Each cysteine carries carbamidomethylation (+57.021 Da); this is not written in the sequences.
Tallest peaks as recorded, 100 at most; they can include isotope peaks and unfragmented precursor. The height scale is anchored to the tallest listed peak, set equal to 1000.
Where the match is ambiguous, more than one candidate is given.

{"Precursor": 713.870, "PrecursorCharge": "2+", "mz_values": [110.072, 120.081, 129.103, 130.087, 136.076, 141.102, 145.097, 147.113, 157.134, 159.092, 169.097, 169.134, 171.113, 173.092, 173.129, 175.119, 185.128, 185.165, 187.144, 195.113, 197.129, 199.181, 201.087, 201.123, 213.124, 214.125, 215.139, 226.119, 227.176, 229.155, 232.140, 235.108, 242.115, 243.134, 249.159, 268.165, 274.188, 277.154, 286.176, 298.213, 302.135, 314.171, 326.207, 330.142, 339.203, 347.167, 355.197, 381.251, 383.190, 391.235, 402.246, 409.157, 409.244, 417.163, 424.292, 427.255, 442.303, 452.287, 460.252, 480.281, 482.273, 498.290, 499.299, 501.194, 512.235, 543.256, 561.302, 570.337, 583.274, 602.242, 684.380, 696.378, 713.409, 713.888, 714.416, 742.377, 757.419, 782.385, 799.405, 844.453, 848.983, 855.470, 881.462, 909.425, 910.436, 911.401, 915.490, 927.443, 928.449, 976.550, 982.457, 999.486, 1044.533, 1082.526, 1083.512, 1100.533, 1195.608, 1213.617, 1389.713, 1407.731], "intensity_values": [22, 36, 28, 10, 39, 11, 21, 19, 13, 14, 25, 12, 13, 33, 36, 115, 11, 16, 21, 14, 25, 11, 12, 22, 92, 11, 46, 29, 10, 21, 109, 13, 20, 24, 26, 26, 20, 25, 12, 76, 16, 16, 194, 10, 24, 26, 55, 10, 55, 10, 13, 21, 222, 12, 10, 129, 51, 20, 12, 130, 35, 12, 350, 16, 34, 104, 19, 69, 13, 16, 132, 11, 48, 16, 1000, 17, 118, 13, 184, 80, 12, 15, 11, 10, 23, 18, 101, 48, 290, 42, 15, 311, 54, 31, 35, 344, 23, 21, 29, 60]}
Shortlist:
- (-17.03)-QSALEASPVTIGDR (90%)
Modified residues: cyclisation to pyroglutamate on the N-terminus | Theoretical neutral mass: 1425.7100 Da | Bond coverage: 8 of 13 | Precursor neutral mass: 1425.725 Da | Stretches of unproven order: Q1-L4, P8-V9, G12-D13
Ions assigned: 175.12 [y1], 242.12 [a3], 330.14 [y3-NH3], 347.17 [y3], 355.20 [a4], 383.19 [b4], 460.25 [y4], 512.24 [b5], 561.30 [y5], 583.27 [b6], 757.42 [y7], 844.45 [y8], 915.49 [y9], 1044.53 [y10]

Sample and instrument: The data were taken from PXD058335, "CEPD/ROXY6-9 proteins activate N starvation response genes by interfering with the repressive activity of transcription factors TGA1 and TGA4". Species of origin: Arabidopsis thaliana. Sample conditions: strain: Col-0; material: root; treatment: biotin 150 µM, 1 h; extract: streptavidin pull-down of biotinylated proteins. Proteins were cut into peptides with trypsin. Source instrument: Q Exactive HF. The peak lists were processed by MaxQuant, which moves fragments of known charge to their 1+ m/z.